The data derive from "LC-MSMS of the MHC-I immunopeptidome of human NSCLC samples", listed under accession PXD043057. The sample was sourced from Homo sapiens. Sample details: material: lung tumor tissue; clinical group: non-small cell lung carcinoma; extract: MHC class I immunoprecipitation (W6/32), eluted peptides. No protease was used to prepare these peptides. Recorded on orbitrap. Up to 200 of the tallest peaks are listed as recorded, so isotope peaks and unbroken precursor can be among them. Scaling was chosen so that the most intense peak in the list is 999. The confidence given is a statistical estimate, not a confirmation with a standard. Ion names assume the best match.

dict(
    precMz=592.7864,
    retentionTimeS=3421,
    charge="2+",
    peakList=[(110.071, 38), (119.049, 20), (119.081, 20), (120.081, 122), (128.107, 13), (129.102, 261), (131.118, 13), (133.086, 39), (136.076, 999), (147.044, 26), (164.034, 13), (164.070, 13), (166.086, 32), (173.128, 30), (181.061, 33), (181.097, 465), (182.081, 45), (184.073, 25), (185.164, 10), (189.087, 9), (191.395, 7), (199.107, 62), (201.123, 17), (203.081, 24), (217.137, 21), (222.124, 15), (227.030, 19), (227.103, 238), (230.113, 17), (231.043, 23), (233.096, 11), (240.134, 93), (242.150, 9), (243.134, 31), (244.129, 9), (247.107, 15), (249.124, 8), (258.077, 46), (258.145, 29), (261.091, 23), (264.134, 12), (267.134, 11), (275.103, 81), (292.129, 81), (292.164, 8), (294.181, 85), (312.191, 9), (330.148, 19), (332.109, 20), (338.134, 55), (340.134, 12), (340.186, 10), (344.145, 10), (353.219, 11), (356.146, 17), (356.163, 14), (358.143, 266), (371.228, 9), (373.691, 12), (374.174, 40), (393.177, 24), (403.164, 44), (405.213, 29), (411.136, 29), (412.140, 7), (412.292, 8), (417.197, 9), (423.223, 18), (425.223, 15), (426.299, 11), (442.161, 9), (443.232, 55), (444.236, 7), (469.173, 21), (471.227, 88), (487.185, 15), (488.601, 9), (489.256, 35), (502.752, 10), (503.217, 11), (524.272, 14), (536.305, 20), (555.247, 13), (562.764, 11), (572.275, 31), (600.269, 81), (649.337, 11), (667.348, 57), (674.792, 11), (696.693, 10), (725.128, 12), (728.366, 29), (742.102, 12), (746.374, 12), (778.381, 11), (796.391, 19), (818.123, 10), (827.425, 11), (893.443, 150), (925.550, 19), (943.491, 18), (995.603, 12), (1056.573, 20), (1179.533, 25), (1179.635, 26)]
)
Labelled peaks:
| m/z | ion |
|---|---|
| 136.076 | Y immonium |
| 358.143 | internal PEM |
| 893.443 | y7 |
| 120.081 | F immonium |
| 471.227 | internal PEML |
| 294.181 | y2 |
| 292.129 | b2 |
| 600.269 | internal PEMLE |
| 275.103 | b2-17 |
| 667.348 | y5 |
| 374.174 | internal EML |
| 166.086 | y1 |
| 405.213 | y3-18 |
| 728.366 | internal PEMLEK |
| 536.305 | y4 |
| 796.391 | y6 |
| 423.223 | y3 |
| 356.163 | internal EML-18 |
| 340.134 | internal PEM-18 |
| 264.134 | a2 |
| 649.337 | y5-18 |
| 353.219 | internal LEK-18 |
| 503.217 | internal EMLE |
| 778.381 | y6-18 |
| 371.228 | internal LEK |
Top hit: YQPEMLEKF
Confidence: confident
Modified residues: none
Calculated mass: 1183.5583 Da
Intensity explained: 47%
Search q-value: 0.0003
Protein match: Collagen alpha-3(VI) chain (COL6A3, P12111)
Taxon: Homo sapiens
Neutral mass: 1183.558 Da